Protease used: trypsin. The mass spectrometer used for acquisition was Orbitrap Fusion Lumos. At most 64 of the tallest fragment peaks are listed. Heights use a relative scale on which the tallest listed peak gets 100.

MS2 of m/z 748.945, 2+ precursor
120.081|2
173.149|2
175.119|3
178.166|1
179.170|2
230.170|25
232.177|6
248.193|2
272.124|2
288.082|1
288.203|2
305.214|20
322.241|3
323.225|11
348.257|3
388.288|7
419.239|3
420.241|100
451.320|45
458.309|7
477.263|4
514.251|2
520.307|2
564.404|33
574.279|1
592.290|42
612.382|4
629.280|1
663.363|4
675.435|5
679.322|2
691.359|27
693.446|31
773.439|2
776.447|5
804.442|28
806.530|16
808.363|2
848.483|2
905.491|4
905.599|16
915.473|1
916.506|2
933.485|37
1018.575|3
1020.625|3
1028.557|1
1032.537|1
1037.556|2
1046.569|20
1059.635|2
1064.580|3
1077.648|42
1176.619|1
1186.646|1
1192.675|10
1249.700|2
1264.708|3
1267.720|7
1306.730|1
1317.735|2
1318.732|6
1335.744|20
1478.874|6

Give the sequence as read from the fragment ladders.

The precursor ion at m/z 748.945 carries charge 2+, so its neutral mass is 1495.875 Da.

y ions in order from the C-terminus, measured from water plus a proton (19.018):
y1 451.320: +432.302 = K(+304.21)
y2 564.404: +113.084 = L/I
y3 693.446: +129.042 = E
y4 806.530: +113.084 = L/I
y5 905.599: +99.069 = V
y6 1020.625: +115.026 = D
y7 1077.648: +57.023 = G
From the final y ion to the whole peptide (MH+): 419.23 = a mass that would fit D, after taking off the terminal +304.21

The b ladder begins at 1.007 (a proton) and is read from the N-terminus:
b1 420.241: +419.234 = a mass that would fit D, after taking off the terminal +304.21
b2 477.263: +57.022 = G
b3 592.290: +115.027 = D
b4 691.359: +99.069 = V
b5 804.442: +113.083 = L/I
b6 933.485: +129.043 = E
b7 1046.569: +113.084 = L/I
From the last b ion to the whole peptide (MH+, less water): 432.30 = K(+304.21)

Reading, N- to C-terminus: [419.234]GDVLELK(tmtpro) (unresolved stretches are given as masses). L stands for leucine or isoleucine, which have the same mass.

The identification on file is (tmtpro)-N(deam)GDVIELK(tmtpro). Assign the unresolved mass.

(tmtpro)-N(deam) accounts for the 419.234 gap (calc. 419.234).
The peptide's calculated mass is 1495.874 Da.

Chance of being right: 99%
Peak annotations: 451.320 y1+, 564.404 y2+, 693.446 y3+, 806.530 y4+, 905.599 y5+, 1020.625 y6+, 1077.648 y7+, 420.241 b1+, 477.263 b2+, 592.290 b3+, 691.359 b4+, 804.442 b5+, 933.485 b6+, 1046.569 b7+, 675.435 y3-H2O+, 1059.635 y7-H2O+, 574.279 b3-H2O+, 915.473 b6-H2O+, 1028.557 b7-H2O+, 663.363 a4+, 776.447 a5+, 905.491 a6+, 1018.575 a7+, 272.124 internal GDV, 305.214 cleaved tag